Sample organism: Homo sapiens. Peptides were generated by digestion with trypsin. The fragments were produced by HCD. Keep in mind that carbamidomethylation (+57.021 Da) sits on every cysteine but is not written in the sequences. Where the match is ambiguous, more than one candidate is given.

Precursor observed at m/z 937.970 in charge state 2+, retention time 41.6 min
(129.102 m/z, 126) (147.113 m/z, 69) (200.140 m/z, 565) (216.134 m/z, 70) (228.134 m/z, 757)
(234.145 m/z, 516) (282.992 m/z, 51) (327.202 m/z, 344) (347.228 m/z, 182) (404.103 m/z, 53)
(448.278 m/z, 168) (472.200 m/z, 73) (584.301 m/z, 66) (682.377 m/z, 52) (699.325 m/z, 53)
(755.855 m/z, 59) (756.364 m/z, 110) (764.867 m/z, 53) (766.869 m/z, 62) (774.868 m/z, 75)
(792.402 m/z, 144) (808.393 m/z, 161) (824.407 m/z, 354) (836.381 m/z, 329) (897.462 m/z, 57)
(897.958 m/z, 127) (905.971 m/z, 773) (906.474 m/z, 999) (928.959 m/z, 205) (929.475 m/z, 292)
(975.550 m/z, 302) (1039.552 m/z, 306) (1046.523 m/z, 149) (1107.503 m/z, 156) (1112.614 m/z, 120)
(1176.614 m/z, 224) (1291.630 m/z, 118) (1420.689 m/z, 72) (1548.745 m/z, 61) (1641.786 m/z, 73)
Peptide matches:
* NIVQEDHPIM[Oxidation]SFTISK, probability 99%
Formula: C82H131N21O27S
Calculated mass: 1873.9244 Da
Explained intensity: 93%
Bonds covered: 12 of 15
From protein: WD repeat-containing protein 26 (WDR26, Q9H7D7)
Residues: 521-536
Precursor neutral mass: 1873.925 Da
Ion assignments: y1 +K (147.113), y2 +S (234.145), y3 +I (347.228), y4 +T (448.278), y6 +SF (682.377), y9 +PIM[Oxidation] (1039.552), y10 +H (1176.614), y11 +D (1291.630), y12 +E (1420.689), y13 +Q (1548.745), y13++ (774.868), y14++ +V (824.407), b2 +NI (228.134), b3 +V (327.202), b5 +QE (584.301), b6 +D (699.325), b7 +H (836.381), b9 +PI (1046.523), b13++ (764.867), b14 +I (1641.786), y1-H2O (129.102), y2-H2O (216.134), y9-CH4SO (975.550), y10-CH4SO (1112.614), y14-CH4SO++ (792.402), b13-H2O++ (755.855), a2 (200.140), a7 (808.393), precursor-CH4SO++ (905.971), precursor-H2O++ (928.959), precursor-NH3++ (929.475), int(VQED) (472.200), precursor-CH4SO++ 13C (906.474)